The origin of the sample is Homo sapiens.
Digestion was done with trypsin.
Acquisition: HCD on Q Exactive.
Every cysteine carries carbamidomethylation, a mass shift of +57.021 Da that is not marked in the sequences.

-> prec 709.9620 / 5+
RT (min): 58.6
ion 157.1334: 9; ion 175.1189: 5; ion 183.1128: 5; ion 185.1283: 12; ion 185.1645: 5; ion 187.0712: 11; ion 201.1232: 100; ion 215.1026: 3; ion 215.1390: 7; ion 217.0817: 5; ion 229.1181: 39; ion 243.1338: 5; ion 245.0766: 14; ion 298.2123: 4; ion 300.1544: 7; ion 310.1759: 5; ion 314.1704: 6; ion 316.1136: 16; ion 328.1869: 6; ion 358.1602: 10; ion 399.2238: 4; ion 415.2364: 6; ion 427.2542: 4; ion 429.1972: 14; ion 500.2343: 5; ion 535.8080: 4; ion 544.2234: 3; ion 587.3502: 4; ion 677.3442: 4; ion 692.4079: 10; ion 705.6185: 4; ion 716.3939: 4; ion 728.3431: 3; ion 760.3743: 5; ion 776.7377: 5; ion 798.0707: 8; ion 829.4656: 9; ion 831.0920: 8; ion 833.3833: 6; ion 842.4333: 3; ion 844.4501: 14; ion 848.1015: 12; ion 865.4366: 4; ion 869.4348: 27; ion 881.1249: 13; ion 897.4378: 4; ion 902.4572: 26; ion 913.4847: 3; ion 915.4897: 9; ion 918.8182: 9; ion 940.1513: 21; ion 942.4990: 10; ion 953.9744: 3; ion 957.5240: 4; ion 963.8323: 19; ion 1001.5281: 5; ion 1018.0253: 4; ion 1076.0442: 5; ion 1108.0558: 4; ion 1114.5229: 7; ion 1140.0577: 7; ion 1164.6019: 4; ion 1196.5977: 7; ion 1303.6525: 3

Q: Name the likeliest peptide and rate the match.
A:
1. DLADELALVDVIEDKLKGEM[Oxidation]M[Oxidation]DLQHGSLFLR (prob. 99%)

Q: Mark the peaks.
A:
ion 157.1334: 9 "LA-CO internal"; ion 175.1189: 5 "y1"; ion 183.1128: 5 "unassigned"; ion 185.1283: 12 "LA internal"; ion 185.1645: 5 "unassigned"; ion 187.0712: 11 "AD internal"; ion 201.1232: 100 "a2"; ion 215.1026: 3 "VD internal"; ion 215.1390: 7 "EL-CO internal"; ion 217.0817: 5 "DE-CO internal"; ion 229.1181: 39 "b2"; ion 243.1338: 5 "EL internal"; ion 245.0766: 14 "DE internal"; ion 298.2123: 4 "LAL internal"; ion 300.1544: 7 "b3"; ion 310.1759: 5 "unassigned"; ion 314.1704: 6 "ELA internal"; ion 316.1136: 16 "ADE internal"; ion 328.1869: 6 "LVD internal"; ion 358.1602: 10 "DEL internal"; ion 399.2238: 4 "ALVD internal"; ion 415.2364: 6 "y7++"; ion 427.2542: 4 "ELAL internal"; ion 429.1972: 14 "LADE internal"; ion 500.2343: 5 "unassigned"; ion 535.8080: 4 "y9++"; ion 544.2234: 3 "b5"; ion 587.3502: 4 "unassigned"; ion 677.3442: 4 "unassigned"; ion 692.4079: 10 "y6"; ion 705.6185: 4 "unassigned"; ion 716.3939: 4 "unassigned"; ion 728.3431: 3 "b7"; ion 760.3743: 5 "y19+++"; ion 776.7377: 5 "unassigned"; ion 798.0707: 8 "y20+++"; ion 829.4656: 9 "y7"; ion 831.0920: 8 "y21+++"; ion 833.3833: 6 "y14++"; ion 842.4333: 3 "unassigned"; ion 844.4501: 14 "unassigned"; ion 848.1015: 12 "unassigned"; ion 865.4366: 4 "y15-CH4SO++"; ion 869.4348: 27 "y22+++"; ion 881.1249: 13 "unassigned"; ion 897.4378: 4 "y15++"; ion 902.4572: 26 "y23+++"; ion 913.4847: 3 "unassigned"; ion 915.4897: 9 "unassigned"; ion 918.8182: 9 "unassigned"; ion 940.1513: 21 "y24+++"; ion 942.4990: 10 "unassigned"; ion 953.9744: 3 "y16++"; ion 957.5240: 4 "y8"; ion 963.8323: 19 "y25+++"; ion 1001.5281: 5 "y26+++"; ion 1018.0253: 4 "y17++"; ion 1076.0442: 5 "unassigned"; ion 1108.0558: 4 "y19-CH4SO++"; ion 1114.5229: 7 "unassigned"; ion 1140.0577: 7 "y19++"; ion 1164.6019: 4 "y20-CH4SO++"; ion 1196.5977: 7 "y20++"; ion 1303.6525: 3 "y22++"

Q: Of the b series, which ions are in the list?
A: b2, b3, b5 and b7.